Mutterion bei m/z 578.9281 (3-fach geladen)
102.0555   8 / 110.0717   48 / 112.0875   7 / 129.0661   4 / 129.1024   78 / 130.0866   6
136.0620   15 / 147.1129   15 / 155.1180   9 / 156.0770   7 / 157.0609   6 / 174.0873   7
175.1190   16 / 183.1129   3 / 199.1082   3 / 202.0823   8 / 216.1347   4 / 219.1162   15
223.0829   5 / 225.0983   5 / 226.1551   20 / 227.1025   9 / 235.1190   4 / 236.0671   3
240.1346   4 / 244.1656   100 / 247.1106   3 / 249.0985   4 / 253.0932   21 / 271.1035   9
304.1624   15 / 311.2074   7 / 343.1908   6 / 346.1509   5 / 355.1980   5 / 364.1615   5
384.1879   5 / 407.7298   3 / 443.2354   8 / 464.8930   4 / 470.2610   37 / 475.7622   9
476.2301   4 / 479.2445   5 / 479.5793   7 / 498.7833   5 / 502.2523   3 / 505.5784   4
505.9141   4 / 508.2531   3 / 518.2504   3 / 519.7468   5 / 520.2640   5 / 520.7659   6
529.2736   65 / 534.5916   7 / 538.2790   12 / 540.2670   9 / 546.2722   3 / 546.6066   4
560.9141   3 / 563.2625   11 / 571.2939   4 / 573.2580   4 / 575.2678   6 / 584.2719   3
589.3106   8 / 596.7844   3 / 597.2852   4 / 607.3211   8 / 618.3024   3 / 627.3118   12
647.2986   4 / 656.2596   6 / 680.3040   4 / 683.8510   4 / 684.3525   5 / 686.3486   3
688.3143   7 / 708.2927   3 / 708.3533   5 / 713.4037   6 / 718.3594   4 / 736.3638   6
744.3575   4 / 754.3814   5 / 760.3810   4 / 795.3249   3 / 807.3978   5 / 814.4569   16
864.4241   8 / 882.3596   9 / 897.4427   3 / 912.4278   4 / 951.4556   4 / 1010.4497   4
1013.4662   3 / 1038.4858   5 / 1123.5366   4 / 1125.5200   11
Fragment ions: {"147.1129": "y1 +K", "244.1656": "y2 +P", "470.2610": "y4 +PE", "607.3211": "y5 +H", "304.1624": "y5²⁺", "736.3638": "y6 +E", "807.3978": "y7 +A", "864.4241": "y8 +G", "951.4556": "y9 +S", "476.2301": "y9²⁺", "1038.4858": "y10 +S", "519.7468": "y10²⁺", "1125.5200": "y11 +S", "563.2625": "y11²⁺", "627.3118": "y12²⁺ +K", "683.8510": "y13²⁺ +I", "202.0823": "b2 +NS", "129.1024": "y1-H2O", "130.0866": "y1-NH3", "226.1551": "y2-H2O", "355.1980": "y3-H2O", "589.3106": "y5-H2O", "718.3594": "y6-H2O", "618.3024": "y12-H2O²⁺", "271.1035": "b3-H3PO4", "384.1879": "b4-H3PO4", "686.3486": "b7-H3PO4", "584.2719": "b12-H3PO4²⁺", "174.0873": "a2", "546.2722": "p-H3PO4³⁺", "573.2580": "p-NH3³⁺", "346.1509": "int(EHP-H2O)", "364.1615": "int(EHP)", "102.0555": "immonium E", "110.0717": "immonium H", "546.6066": "p-H3PO4³⁺ isotope", "684.3525": "y13²⁺ isotope"}
Peptide matches:
* NSS(+79.97)IKSSSGAEHPEPK - moderate
* NS(+79.97)SIKSSSGAEHPEPK - very low
These differ only in where the modification sits.
From protein: Ras-associated and pleckstrin homology domains-containing protein 1 (RAPH1, Q70E73)
Species: Homo sapiens
Neutral mass: 1733.762 Da

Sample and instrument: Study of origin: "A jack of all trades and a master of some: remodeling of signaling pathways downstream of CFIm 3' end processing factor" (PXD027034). The specimen is from Homo sapiens. Sample details: material: cultured cells (cell line). Source instrument: Q Exactive HF.